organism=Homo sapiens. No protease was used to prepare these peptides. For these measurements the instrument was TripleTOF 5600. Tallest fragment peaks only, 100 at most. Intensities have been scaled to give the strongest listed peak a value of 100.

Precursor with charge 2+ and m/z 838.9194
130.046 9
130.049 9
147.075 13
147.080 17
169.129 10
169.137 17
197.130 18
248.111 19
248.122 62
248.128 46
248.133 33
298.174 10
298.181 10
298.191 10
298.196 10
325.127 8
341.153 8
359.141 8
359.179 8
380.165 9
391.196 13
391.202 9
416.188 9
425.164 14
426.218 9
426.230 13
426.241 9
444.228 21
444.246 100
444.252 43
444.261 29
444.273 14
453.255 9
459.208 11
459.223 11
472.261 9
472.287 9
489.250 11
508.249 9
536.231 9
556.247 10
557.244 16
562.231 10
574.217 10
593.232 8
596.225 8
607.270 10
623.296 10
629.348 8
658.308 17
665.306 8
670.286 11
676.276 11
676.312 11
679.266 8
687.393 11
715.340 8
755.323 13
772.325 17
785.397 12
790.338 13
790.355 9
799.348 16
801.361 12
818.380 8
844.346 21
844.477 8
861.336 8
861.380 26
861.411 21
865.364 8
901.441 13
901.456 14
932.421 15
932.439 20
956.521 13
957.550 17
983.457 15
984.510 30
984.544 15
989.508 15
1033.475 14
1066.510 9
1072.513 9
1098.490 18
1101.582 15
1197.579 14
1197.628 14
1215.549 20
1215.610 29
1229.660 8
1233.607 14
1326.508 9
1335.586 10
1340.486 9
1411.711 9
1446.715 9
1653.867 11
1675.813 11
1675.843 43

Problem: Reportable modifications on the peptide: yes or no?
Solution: No, there is none to report.

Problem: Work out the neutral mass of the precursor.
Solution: First m/z − 1.00728, then × 2: 1675.824 Da.

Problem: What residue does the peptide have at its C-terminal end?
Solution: Glutamine, i.e. Q.

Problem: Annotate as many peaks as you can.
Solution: y1 147.075, y2 248.122, y4 444.246, b3 359.179, b6 676.276, b7 790.338, b8 861.380, b9 932.421, b10 1033.475, b12 1233.607, y1-NH3 130.049, y4-H2O 426.230, y10-NH3 984.510, b3-H2O 341.153, b5-H2O 557.244, b6-H2O 658.308, b7-H2O 772.325, b8-NH3 844.346, b12-H2O 1215.549, b14-H2O 1411.711, internal TVP 298.174

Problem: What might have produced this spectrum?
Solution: NPFSETNAATTVPVTQ
Posterior probability: 99%

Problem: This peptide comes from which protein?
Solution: Secretory carrier-associated membrane protein 2 (SCAMP2, O15127), residues 38 to 53.

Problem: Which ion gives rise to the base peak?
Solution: You are looking at y4 at m/z 444.246, which corresponds to the last 4 residues (PVTQ), charge 1+.